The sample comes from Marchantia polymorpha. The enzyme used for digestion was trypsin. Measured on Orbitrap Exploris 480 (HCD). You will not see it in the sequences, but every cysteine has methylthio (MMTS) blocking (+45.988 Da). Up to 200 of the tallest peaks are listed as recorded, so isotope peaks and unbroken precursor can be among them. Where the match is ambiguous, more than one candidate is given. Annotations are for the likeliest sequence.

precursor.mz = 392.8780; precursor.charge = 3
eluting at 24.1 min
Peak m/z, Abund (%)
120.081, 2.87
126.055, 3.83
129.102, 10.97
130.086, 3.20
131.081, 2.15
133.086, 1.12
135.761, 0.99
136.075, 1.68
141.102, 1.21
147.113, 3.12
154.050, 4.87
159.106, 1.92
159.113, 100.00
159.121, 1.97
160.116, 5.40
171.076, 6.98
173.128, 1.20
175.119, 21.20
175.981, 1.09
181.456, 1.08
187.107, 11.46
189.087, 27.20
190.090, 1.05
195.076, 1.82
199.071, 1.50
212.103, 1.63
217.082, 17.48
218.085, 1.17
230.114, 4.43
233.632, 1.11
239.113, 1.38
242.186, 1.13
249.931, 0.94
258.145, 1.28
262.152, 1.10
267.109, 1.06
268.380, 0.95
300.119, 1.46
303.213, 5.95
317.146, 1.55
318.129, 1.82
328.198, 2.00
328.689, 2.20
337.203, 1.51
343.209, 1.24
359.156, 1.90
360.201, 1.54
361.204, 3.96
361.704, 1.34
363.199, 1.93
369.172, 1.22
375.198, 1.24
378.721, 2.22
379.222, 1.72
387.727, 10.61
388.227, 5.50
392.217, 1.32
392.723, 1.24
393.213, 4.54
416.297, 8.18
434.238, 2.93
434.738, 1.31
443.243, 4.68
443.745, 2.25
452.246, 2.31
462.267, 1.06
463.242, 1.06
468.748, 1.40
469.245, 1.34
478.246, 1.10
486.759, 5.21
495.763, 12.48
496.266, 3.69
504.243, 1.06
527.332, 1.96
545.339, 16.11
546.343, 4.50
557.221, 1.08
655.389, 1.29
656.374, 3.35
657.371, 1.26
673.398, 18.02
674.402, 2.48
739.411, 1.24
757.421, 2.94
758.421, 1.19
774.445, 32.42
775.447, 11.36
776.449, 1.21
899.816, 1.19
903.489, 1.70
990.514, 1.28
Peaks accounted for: a(2) (159.113) | a(2)+i (160.116) | y(1) (175.119) | b(2) (187.107) | int. SE-CO (189.087) | int. SE-CO+i (190.090) | int. SE-H2O (199.071) | int. TQ-H2O (212.103) | int. SE (217.082) | int. SE+i (218.085) | int. TQ (230.114) | int. LK (242.186) | int. SET-H2O (300.119) | y(2) (303.213) | int. SET (318.129) | y(5)-H2O^2 (328.198) | y(5)-NH3^2 (328.689) | y(5)^2 (337.203) | int. ETQ (359.156) | y(6)-H2O^2 (378.721) | y(6)-H2O^2+i (379.222) | y(6)^2 (387.727) | y(6)^2+i (388.227) | y(3) (416.297) | y(7)-H2O^2 (443.243) | y(7)-H2O^2+i (443.745) | y(7)^2 (452.246) | y(8)-H2O^2 (486.759) | y(8)^2 (495.763) | y(8)^2+i (496.266) | y(4)-H2O (527.332) | y(4) (545.339) | y(4)+i (546.343) | y(5)-H2O (655.389) | y(5)-NH3 (656.374) | y(5)-NH3+i (657.371) | y(5) (673.398) | y(5)+i (674.402) | y(6)-NH3 (757.421) | y(6)-NH3+i (758.421) | y(6) (774.445) | y(6)+i (775.447) | y(6)+2i (776.449) | y(7) (903.489) | y(8) (990.514)
Call: SVSETQELKR (prob. 99%)
Modifications: none | Chemical formula: C48H85N15O19 | Error: -2.1 ppm | Share of listed intensity explained: 79% | Measured neutral mass: 1175.612 Da | Residues the ladder does not order: S1-V2